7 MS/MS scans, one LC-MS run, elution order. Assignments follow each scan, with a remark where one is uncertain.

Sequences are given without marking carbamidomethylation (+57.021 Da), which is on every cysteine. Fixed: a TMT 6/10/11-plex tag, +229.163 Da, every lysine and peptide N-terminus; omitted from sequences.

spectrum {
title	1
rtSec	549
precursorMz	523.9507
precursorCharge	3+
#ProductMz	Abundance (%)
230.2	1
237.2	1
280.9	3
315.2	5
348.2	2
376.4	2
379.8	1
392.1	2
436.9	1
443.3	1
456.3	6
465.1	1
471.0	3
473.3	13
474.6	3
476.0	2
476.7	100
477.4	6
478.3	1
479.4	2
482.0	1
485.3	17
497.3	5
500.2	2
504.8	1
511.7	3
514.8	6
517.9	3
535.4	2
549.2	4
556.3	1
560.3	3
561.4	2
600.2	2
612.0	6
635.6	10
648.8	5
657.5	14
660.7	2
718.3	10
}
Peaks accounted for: -
Interpretation: unidentified

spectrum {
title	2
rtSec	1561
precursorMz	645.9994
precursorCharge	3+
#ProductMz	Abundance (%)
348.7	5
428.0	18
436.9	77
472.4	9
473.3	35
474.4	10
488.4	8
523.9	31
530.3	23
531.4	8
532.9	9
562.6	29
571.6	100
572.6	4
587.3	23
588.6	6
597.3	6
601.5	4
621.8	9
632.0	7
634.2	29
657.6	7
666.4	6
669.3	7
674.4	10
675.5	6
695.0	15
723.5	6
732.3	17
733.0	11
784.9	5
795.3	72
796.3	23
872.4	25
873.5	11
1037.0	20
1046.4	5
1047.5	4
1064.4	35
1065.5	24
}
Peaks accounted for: 436.9 y7++, 472.4 y8++, 473.3 y2+, 474.4 y2+ iso1, 523.9 b8-H2O++, 530.3 y3+, 531.4 y3+ iso1, 532.9 b8++, 571.6 y10++, 587.3 y4+, 632.0 b10++, 666.4 b11-H2O++, 669.3 y12++, 674.4 y5+, 695.0 b12-H2O++, 732.3 b13++ or b14-H3PO4++, 795.3 b5+, 796.3 b5+ iso1, 872.4 y7+, 873.5 y7+ iso1, 1046.4 b8-H2O+, 1064.4 b8+, 1065.5 b8+ iso1
Interpretation: SDS[+79.9663]PVPTAPTSGGPK - very likely, 90%; or S[+79.9663]DSPVPTAPTSGGPK - long shot, 10%
Monoisotopic mass: 1934.9756 Da | Matched intensity: 76% | Bonds covered: 8 of 14 | Protein match: N(6)-adenosine-methyltransferase catalytic subunit METTL3 (METTL3, Q86U44) | Residues: 48-62

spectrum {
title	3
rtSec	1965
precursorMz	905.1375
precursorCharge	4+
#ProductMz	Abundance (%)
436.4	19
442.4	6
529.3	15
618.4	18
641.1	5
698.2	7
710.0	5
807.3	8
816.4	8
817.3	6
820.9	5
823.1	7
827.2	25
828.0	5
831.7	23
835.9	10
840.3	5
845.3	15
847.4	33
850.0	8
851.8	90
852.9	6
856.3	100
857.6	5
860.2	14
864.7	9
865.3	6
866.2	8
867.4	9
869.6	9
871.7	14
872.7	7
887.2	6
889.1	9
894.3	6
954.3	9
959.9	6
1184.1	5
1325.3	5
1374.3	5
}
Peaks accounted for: 436.4 y5++, 529.3 b3+, 618.4 y9++, 856.3 y21-H3PO4+++, 867.4 y14++, 871.7 y5+, 872.7 y5+ iso1, 889.1 y21+++, 894.3 b15-H3PO4++, 954.3 b8+, 1325.3 b24-H3PO4++
Interpretation: VAEPGAEAT[+79.9663]S[+79.9663]S[+79.9663]TGEESGSEHPPAVPM[+15.9949]HNK - long shot, 10%; or VAEPGAEATS[+79.9663]S[+79.9663]TGEES[+79.9663]GSEHPPAVPM[+15.9949]HNK - long shot, 10%; or VAEPGAEATS[+79.9663]S[+79.9663]T[+79.9663]GEESGSEHPPAVPM[+15.9949]HNK - long shot, 5%; or VAEPGAEATS[+79.9663]S[+79.9663]TGEESGS[+79.9663]EHPPAVPM[+15.9949]HNK - long shot, 5%

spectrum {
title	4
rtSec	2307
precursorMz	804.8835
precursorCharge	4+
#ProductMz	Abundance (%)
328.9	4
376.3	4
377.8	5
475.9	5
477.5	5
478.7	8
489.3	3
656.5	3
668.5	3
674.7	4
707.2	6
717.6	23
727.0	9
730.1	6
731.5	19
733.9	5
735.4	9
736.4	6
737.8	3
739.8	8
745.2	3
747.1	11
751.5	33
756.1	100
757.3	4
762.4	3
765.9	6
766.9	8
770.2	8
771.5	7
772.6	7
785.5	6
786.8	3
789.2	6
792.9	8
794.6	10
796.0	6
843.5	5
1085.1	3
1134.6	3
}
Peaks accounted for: 328.9 b2-H3PO4++, 376.3 y1+, 475.9 b4++, 656.5 b2-H3PO4+, 717.6 b7-H3PO4++, 731.5 y15-H2O+++, 735.4 y5+, 765.9 b8-H3PO4++, 794.6 y13-H3PO4++ or y12++, 1085.1 y16-H3PO4++
Interpretation: KS[+79.9663]PVGKS[+79.9663]PPS[+79.9663]TGS[+79.9663]TYGSSQK - long shot, 15%; or KS[+79.9663]PVGKS[+79.9663]PPST[+79.9663]GS[+79.9663]TYGSSQK - long shot, 10%; or KS[+79.9663]PVGKS[+79.9663]PPSTGS[+79.9663]T[+79.9663]YGSSQK - long shot, 10%; or KS[+79.9663]PVGKS[+79.9663]PPS[+79.9663]TGST[+79.9663]YGSSQK - long shot, 5%

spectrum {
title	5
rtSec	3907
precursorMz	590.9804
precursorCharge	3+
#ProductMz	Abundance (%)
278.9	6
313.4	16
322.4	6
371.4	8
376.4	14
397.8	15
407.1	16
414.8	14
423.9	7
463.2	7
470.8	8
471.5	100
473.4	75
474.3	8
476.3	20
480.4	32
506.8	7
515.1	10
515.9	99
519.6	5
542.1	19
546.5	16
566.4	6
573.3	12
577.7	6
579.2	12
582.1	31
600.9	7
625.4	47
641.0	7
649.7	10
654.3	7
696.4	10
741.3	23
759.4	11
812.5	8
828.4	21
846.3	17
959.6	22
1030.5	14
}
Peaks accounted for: 278.9 y3-H3PO4++, 322.4 y4-H3PO4++, 371.4 y4++, 376.4 y1+, 423.9 b6++, 463.2 y6++, 471.5 b7-H2O++, 473.4 y2+, 474.3 y2+ iso1, 480.4 b7++, 515.9 b8++, 600.9 b10-H3PO4++, 641.0 b10-H2O++, 649.7 b10++ or b11-H3PO4++, 654.3 y3+, 741.3 y4+, 759.4 b5+, 812.5 y5+, 828.4 b6-H2O+, 846.3 b6+, 959.6 b7+, 1030.5 b8+
Interpretation: SLDDVSLAST[+79.9663]PK - very likely, 95%
Monoisotopic mass: 1769.9218 Da | Matched intensity: 65% | Bonds covered: 7 of 11 | Protein match: Nucleoprotein TPR (TPR, P12270) | Residues: 632-643 | Cleavage: one end was not made by the enzyme

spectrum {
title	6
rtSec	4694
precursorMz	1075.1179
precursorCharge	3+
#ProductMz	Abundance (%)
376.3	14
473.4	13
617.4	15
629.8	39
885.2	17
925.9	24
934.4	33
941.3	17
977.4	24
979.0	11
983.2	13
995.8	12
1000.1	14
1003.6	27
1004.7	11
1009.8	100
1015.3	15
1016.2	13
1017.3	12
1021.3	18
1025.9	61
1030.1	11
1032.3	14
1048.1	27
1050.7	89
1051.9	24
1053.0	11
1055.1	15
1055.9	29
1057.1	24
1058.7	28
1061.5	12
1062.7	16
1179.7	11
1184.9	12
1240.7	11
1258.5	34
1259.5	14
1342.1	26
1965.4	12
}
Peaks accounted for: 376.3 y1+, 629.8 y9++, 925.9 b13++, 934.4 b14-H3PO4++, 941.3 y6+, 983.2 b14++ or b15-H3PO4++, 1003.6 b6+, 1004.7 b6+ iso1, 1032.3 b15++, 1240.7 y9-H2O+ or b19-H2O++, 1258.5 y9+, 1259.5 y9+ iso1
Interpretation: NLEHLS[+79.9663]SFS[+79.9663]SDEDDPGYSQ[+0.9840]DAYK - toss-up, 60%

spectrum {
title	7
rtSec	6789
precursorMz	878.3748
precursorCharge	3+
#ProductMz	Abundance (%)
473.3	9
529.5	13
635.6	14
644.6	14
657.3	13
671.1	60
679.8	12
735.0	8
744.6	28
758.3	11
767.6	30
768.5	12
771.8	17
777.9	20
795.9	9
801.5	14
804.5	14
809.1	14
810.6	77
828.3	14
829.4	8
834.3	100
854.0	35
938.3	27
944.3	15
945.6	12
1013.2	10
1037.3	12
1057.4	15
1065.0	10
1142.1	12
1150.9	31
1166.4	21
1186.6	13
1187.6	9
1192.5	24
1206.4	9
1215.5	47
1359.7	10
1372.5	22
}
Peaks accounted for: 657.3 b3+, 671.1 b9-H2O++, 679.8 b9++, 744.6 b10++, 758.3 b4+, 809.1 b11++, 944.3 b5+, 1057.4 b6+, 1150.9 b16++, 1166.4 b17-H3PO4++, 1186.6 b7+, 1187.6 b7+ iso1, 1215.5 b17++
Interpretation: QWLTWLETAEEEES[+79.9663]EEEAD - very likely, 85%
Monoisotopic mass: 2632.0945 Da | Matched intensity: 34% | Bonds covered: 10 of 18 | Protein match: Eukaryotic translation initiation factor 4 gamma 2 (EIF4G2, P78344) | Residues: 889-907 | Cleavage: one end was not made by the enzyme

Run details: The sample under study is from Homo sapiens. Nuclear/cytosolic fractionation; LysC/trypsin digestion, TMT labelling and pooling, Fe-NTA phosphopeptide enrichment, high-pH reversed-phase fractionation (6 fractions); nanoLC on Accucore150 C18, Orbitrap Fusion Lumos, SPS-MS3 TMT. The sample: strain: HEK293T; material: cells; extract: phosphopeptide enrichment (Fe-NTA); fraction: 5. Digestion enzyme: trypsin. Fragmentation: CID; instrument: Orbitrap Fusion Lumos. Expect fragment mass errors of up to 0.5 m/z.